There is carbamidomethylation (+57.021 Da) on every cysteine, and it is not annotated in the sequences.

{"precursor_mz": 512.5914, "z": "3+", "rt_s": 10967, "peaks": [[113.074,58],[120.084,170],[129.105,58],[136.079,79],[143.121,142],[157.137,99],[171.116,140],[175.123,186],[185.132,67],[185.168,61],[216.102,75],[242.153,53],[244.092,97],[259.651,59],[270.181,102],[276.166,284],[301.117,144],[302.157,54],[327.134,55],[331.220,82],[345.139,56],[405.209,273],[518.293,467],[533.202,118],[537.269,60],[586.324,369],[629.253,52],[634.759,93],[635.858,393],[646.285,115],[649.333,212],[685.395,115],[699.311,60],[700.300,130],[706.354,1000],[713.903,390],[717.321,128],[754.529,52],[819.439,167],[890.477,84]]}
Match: NETMGIALGMIETR
Certainty: high, 99%
Could also be: none in contention
Chemical formula: C63H110N18O22S2; Theoretical neutral mass: 1534.7483 Da; Share of listed intensity explained: 51%; Cleavages seen: 10 of 13; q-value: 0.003
Ion assignments: 706.354 [y6]; 518.293 [y4]; 276.166 [y2]; 405.209 [y3]; 649.333 [y5]; 819.439 [y7]; 700.300 [b7-NH3]; 717.321 [b7]; 533.202 [b5]; 646.285 [b6]; 244.092 [b2]; 890.477 [y8]; 699.311 [b7-H2O]; 259.651 [y4²⁺]; 345.139 [b3]

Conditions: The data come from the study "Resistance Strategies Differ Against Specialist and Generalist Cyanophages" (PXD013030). The enzyme used for digestion was trypsin. Setup: Q Exactive, HCD.